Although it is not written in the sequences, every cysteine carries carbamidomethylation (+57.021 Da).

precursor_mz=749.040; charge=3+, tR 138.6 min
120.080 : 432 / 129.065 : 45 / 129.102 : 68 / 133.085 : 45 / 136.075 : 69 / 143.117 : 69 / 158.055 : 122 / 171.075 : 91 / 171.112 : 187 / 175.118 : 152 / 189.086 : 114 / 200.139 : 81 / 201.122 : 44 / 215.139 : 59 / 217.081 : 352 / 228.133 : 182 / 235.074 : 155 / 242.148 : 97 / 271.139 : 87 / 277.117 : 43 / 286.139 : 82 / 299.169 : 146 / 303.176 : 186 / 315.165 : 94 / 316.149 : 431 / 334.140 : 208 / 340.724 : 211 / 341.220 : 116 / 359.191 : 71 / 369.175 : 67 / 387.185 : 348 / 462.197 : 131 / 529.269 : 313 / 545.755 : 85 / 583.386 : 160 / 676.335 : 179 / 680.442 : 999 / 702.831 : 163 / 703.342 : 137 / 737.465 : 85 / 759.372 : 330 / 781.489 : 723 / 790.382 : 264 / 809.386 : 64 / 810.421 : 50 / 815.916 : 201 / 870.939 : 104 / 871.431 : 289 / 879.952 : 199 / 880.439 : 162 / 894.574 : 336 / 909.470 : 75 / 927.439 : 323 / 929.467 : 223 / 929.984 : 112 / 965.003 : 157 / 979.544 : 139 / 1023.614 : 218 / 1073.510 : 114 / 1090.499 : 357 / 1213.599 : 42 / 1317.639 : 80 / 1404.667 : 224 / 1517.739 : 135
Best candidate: TDVAVQIISNIYHNFPEQR selected as M+1 (possible); else TDVAVQ[+0.9840]IISNIYHNFPEQR (unlikely)
Species: Homo sapiens
Fragment ions, taking the likeliest candidate:
120.080 : 432 "F immonium" / 129.065 : 45 "n/a" / 129.102 : 68 "n/a" / 133.085 : 45 "n/a" / 136.075 : 69 "Y immonium" / 143.117 : 69 "internal-VA-CO" / 158.055 : 122 "n/a" / 171.075 : 91 "n/a" / 171.112 : 187 "internal-VA" / 175.118 : 152 "y1" / 189.086 : 114 "a2" / 200.139 : 81 "internal-VQ-CO" / 201.122 : 44 "internal-IS" / 215.139 : 59 "n/a" / 217.081 : 352 "b2" / 228.133 : 182 "internal-VQ" / 235.074 : 155 "n/a" / 242.148 : 97 "internal-QI" / 271.139 : 87 "n/a" / 277.117 : 43 "n/a" / 286.139 : 82 "internal-DVA" / 299.169 : 146 "internal-AVQ" / 303.176 : 186 "y2" / 315.165 : 94 "internal-ISN" / 316.149 : 431 "b3" / 334.140 : 208 "n/a" / 340.724 : 211 "n/a" / 341.220 : 116 "n/a" / 359.191 : 71 "a4" / 369.175 : 67 "b4-H2O" / 387.185 : 348 "b4" / 462.197 : 131 "n/a" / 529.269 : 313 "y4" / 545.755 : 85 "y8++" / 583.386 : 160 "n/a" / 676.335 : 179 "y5" / 680.442 : 999 "n/a" / 702.831 : 163 "y11++" / 703.342 : 137 "n/a" / 737.465 : 85 "n/a" / 759.372 : 330 "y12++" / 781.489 : 723 "n/a" / 790.382 : 264 "y6" / 809.386 : 64 "n/a" / 810.421 : 50 "n/a" / 815.916 : 201 "y13++" / 870.939 : 104 "y14-H2O++" / 871.431 : 289 "y14-NH3++" / 879.952 : 199 "y14++" / 880.439 : 162 "n/a" / 894.574 : 336 "n/a" / 909.470 : 75 "n/a" / 927.439 : 323 "y7" / 929.467 : 223 "y15++" / 929.984 : 112 "n/a" / 965.003 : 157 "y16++" / 979.544 : 139 "n/a" / 1023.614 : 218 "n/a" / 1073.510 : 114 "n/a" / 1090.499 : 357 "y8" / 1213.599 : 42 "n/a" / 1317.639 : 80 "y10" / 1404.667 : 224 "y11" / 1517.739 : 135 "y12"

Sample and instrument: The sample material stems from Homo sapiens. Sample conditions: run type: fraction series; strain: HEK293; material: cells; dose: 1 mg peptide; fraction: 03. Peptides were generated by digestion with trypsin. Tandem mass spectra were obtained by HCD.